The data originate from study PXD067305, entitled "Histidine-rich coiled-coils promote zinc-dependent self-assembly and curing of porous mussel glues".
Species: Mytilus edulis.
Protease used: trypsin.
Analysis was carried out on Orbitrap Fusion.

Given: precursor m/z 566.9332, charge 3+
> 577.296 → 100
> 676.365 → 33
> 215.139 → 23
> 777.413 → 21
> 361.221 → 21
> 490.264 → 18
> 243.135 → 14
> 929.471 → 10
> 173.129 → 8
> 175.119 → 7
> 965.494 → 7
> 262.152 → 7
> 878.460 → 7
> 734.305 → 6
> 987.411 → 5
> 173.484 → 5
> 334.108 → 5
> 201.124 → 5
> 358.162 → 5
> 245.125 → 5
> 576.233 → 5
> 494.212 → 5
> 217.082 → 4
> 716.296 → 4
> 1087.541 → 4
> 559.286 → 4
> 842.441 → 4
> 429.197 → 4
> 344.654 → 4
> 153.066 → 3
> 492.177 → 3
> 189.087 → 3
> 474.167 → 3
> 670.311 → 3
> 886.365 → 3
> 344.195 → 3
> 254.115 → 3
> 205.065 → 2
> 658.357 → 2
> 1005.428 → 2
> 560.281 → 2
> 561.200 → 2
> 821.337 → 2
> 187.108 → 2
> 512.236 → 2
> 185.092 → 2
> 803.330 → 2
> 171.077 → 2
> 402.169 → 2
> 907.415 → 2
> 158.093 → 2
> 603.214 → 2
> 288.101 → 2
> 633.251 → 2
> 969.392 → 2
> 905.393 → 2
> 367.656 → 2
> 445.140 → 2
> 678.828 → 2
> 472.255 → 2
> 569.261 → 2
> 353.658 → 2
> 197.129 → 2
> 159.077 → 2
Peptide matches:
1. LEDAM(ox)GTSTTVSEVSR (prob. 99%)
Molecular formula: C67H115N19O30S
Theoretical neutral mass: 1697.7778 Da
Error: -0.0 ppm
Matched intensity: 82%
Bonds covered: 14 of 15
Source protein: Paramyosin (MEDL_24660, A0A8S3RM96)
Protein positions: 76-91
Organism: Mytilus edulis
Precursor neutral mass: 1697.778 Da
Stretches of unproven order: L1-E2
Peaks accounted for:
y1 +R	175.119
y2 +S	262.152
y3 +V	361.221
y4 +E	490.264
y5 +S	577.296
y6 +V	676.365
y7 +T	777.413
y8 +T	878.460
y9 +S	965.494
b2 +LE	243.135
b3 +D	358.162
b4 +A	429.197
b5 +M(ox)	576.233
b6 +G	633.251
b7 +T	734.305
b8 +S	821.337
y1-NH3	158.093
y2-NH3	245.125
y3-NH3	344.195
y4-H2O	472.255
y5-H2O	559.286
y6-H2O	658.357
b5-CH4SO	512.236
b6-CH4SO	569.261
b7-CH4SO	670.311
b7-H2O	716.296
b8-H2O	803.330
b10-H2O	1005.428
a2	215.139
internal GT	159.077
internal TS-H2O	171.077
internal TV-CO	173.129
internal VS	187.108
internal TS	189.087
internal TV	201.124
internal M(ox)G	205.065
internal SE	217.082
internal DAM(ox)	334.108